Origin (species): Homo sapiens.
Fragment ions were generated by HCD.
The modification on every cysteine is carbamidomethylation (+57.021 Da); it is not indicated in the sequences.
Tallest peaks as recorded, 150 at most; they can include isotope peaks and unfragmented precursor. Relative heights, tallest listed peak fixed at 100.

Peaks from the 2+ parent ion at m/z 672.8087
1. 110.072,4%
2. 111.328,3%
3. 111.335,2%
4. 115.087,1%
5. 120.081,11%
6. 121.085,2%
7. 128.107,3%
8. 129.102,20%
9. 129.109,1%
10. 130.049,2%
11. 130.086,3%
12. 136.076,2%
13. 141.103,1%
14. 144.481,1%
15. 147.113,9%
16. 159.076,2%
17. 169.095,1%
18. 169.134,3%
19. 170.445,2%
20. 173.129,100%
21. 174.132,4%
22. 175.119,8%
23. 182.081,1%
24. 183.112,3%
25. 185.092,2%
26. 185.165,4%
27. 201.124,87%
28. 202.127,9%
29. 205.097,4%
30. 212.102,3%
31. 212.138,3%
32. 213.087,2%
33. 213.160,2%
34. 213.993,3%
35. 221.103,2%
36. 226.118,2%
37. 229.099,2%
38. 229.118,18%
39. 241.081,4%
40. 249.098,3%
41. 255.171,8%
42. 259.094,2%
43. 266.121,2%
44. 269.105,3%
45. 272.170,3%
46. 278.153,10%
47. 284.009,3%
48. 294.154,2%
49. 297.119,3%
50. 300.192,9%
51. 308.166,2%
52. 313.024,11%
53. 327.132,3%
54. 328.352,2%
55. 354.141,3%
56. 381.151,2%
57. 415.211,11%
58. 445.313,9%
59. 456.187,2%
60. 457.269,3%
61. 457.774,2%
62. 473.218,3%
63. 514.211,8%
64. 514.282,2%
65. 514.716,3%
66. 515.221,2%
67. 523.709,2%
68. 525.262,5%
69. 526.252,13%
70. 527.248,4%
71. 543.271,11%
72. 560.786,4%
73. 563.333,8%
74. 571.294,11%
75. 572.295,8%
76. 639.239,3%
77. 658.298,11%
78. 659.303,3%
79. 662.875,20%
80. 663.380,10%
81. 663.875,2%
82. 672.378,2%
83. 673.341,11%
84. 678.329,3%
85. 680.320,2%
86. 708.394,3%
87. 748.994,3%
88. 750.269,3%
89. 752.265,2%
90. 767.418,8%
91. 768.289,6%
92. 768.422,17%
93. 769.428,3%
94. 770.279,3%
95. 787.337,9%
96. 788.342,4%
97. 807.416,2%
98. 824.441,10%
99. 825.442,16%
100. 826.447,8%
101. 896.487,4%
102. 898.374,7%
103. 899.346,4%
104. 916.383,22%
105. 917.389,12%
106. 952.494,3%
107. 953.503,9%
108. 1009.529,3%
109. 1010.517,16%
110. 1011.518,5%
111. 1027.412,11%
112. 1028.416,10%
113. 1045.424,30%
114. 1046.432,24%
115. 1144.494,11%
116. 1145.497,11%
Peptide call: SLVEEEDQHMK, probability 99%
PTMs: none; Chemical formula: C55H89N15O22S; Calculated monoisotopic mass: 1343.6027 Da; Precursor error: +0.1 ppm; Explained intensity: 58%; Protein match: Kelch-like protein 13 (KLHL13, Q9P2N7); Position in protein: 34-44; Organism: Homo sapiens; Observed mass: 1343.603 Da; Order taken from the database: S1-L2
Fragment matches: immonium H 110.072, y1-H2O 129.102, y1-NH3 130.086, y1 147.113, a2 173.129, a2 M+1 174.132, b2-H2O 183.112, LV-CO internal 185.165, b2 201.124, b2 M+1 202.127, LV internal 213.160, VE internal 229.118, EE-H2O internal 241.081, EE internal 259.094, HM internal 269.105, y2 278.153, b3 300.192, DQH internal 381.151, y3 415.211, y8-H2O++ 514.211, y8-H2O++ M+1 514.716, y8-H2O++ M+2 515.221, y4-H2O 525.262, y4 543.271, y5 658.298, y5 M+1 659.303, y6 787.337, y6 M+1 788.342, y7-H2O 898.374, y7 916.383, y7 M+1 917.389, y8-H2O 1027.412, y8-H2O M+1 1028.416, y8 1045.424, y8 M+1 1046.432, y9 1144.494, y9 M+1 1145.497